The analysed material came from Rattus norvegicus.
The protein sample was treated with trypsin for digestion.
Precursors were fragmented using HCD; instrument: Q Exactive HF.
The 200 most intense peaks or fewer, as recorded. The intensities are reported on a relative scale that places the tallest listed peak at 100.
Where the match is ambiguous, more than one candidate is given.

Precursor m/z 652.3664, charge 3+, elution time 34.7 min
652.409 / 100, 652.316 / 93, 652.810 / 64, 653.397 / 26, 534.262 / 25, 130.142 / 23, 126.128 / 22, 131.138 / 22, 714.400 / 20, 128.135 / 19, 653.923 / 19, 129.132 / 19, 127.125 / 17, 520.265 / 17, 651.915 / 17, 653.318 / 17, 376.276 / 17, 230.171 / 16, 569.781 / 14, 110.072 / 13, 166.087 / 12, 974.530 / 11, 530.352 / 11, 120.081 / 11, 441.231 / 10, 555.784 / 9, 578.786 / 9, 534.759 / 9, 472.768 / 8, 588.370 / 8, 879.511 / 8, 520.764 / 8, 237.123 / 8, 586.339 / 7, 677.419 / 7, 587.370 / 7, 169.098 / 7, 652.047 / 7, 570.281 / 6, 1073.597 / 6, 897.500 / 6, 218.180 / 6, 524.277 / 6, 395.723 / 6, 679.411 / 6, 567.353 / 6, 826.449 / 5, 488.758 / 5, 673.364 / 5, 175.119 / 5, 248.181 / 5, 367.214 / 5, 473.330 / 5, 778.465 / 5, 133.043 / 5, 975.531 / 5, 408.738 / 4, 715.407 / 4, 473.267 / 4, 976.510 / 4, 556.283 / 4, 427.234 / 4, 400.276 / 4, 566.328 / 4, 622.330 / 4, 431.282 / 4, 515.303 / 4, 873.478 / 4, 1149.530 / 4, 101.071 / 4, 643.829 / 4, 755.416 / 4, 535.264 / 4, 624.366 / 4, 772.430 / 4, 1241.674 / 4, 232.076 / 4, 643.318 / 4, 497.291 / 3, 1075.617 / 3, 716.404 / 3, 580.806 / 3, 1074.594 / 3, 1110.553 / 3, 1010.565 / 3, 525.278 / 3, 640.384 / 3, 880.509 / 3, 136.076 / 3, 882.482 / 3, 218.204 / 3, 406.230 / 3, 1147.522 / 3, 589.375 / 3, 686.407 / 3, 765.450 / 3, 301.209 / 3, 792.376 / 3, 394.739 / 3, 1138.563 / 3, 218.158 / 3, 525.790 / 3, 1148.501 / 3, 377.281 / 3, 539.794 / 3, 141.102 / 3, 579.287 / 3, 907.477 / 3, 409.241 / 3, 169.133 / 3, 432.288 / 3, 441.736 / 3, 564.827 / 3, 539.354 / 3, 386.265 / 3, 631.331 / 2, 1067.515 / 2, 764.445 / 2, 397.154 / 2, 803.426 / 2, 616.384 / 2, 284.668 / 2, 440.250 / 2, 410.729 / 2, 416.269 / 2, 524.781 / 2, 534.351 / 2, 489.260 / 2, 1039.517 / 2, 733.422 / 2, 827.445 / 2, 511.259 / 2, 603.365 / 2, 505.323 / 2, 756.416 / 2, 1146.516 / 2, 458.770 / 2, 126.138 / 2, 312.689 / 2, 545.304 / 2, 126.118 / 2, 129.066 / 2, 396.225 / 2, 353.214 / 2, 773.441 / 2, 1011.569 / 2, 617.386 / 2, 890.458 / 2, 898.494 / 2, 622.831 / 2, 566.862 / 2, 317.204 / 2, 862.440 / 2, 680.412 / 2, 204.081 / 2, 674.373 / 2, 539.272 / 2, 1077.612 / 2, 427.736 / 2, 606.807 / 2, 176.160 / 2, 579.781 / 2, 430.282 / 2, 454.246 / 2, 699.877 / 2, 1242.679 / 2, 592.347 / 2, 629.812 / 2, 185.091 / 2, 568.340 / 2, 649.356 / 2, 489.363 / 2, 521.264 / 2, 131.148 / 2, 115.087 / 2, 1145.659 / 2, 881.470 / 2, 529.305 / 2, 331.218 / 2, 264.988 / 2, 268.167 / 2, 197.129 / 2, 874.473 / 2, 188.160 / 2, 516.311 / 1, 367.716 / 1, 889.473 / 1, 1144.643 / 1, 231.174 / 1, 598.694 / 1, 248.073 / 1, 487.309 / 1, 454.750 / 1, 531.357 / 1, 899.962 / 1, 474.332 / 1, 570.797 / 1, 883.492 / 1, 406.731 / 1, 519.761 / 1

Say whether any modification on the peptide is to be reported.
Yes. Modification list: a TMT 6/10/11-plex tag on the N-terminus.

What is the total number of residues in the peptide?
Residue count: 16.

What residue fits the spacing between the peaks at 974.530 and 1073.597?
A difference of 99.067 is observed; it matches valine (V), residue mass 99.068.

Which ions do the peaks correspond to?
101.071 = imm. Q, 126.118 = tag reporter, 126.128 = tag reporter, 127.125 = tag reporter, 128.135 = tag reporter, 129.132 = tag reporter, 130.142 = tag reporter, 131.138 = tag reporter, 131.148 = tag reporter, 175.119 = y1, 230.171 = whole tag, 231.174 = whole tag+i, 331.218 = b1, 400.276 = a2, 487.309 = a3, 497.291 = b3-H2O, 515.303 = b3, 545.304 = y4, 586.339 = b4, 673.364 = y5, 674.373 = y5+i, 686.407 = a5, 714.400 = b5, 715.407 = b5+i, 716.404 = b5+2i, 772.430 = y6, 873.478 = y7, 882.482 = b7, 883.492 = b7+i, 974.530 = y8, 975.531 = y8+i, 1073.597 = y9, 1074.594 = y9+i, 1144.643 = y10, 1241.674 = y11, 1242.679 = y11+i

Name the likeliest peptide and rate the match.
1) [TMT6plex]-TPSAQPAVTTVQEQLR [0.99]

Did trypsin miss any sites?
There are none.

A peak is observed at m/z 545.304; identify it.
The peak at m/z 545.304 is y4: the last 4 residues (EQLR), charge 1+.